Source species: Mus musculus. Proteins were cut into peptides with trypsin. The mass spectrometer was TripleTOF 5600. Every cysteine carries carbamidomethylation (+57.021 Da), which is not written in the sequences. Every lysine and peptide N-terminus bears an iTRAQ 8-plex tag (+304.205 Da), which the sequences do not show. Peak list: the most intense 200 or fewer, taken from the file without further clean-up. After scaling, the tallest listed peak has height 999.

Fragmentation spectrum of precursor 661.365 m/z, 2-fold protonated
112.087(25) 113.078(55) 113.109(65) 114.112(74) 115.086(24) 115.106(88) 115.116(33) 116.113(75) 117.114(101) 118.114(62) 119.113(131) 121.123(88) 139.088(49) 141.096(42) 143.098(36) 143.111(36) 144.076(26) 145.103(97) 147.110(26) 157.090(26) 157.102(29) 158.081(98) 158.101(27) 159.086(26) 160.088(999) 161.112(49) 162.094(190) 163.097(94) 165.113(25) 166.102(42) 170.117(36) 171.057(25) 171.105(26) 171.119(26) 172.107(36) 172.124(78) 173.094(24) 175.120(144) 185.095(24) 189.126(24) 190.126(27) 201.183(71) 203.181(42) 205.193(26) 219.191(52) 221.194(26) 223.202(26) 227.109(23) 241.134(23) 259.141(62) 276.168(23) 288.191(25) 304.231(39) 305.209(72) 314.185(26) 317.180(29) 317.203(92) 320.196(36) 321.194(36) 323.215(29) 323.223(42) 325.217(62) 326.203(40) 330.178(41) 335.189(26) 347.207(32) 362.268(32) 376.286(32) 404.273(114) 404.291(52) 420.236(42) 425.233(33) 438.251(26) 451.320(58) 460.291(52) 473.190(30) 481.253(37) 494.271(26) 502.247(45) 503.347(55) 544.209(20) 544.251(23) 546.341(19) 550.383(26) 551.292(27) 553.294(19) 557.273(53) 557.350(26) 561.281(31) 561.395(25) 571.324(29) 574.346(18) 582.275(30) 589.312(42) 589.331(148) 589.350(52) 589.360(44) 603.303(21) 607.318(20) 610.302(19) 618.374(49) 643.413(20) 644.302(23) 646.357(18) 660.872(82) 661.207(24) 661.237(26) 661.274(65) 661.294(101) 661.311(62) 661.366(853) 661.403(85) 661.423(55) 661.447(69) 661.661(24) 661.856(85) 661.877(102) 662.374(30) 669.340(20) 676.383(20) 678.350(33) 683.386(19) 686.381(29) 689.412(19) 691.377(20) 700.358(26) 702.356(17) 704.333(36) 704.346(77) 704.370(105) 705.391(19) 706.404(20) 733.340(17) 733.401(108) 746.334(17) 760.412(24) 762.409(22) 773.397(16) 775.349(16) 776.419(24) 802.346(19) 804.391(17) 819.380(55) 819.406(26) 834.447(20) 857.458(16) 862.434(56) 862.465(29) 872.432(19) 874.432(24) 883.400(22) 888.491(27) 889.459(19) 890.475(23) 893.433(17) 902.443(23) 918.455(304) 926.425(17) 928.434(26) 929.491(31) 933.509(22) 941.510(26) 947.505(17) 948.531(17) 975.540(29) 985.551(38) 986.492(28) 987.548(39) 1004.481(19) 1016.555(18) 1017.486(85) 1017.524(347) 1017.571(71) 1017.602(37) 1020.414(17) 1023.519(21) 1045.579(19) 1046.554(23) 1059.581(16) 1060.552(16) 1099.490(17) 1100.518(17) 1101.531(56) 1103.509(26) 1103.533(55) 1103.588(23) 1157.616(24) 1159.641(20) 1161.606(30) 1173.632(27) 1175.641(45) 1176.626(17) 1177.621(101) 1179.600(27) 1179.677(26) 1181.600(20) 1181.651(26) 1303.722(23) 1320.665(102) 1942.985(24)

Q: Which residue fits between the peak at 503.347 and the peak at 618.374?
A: The spacing comes out at 115.027. That corresponds to aspartate (D), residue mass 115.027.

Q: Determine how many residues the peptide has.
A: 9 residues.

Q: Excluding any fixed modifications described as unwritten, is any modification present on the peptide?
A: No.

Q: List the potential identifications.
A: VVDDELATR
Confidence: 0.99

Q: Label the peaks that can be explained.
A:
112.087 imm R-NH3
113.109 tag reporter
114.112 tag reporter
115.106 tag reporter
115.116 tag reporter
116.113 tag reporter
117.114 tag reporter
118.114 tag reporter
119.113 tag reporter
175.120 y1
259.141 y2-NH3
276.168 y2
305.209 cleaved tag
330.178 y3-NH3
347.207 y3
376.286 a1
404.273 b1
460.291 y4
473.190 internal DDEL
503.347 b2
571.324 y5-H2O
589.331 y5
618.374 b3
661.366 p++
704.346 y6
733.401 b4
802.346 y7-NH3
819.380 y7
834.447 a5
862.434 b5
918.455 y8
975.540 b6
1046.554 b7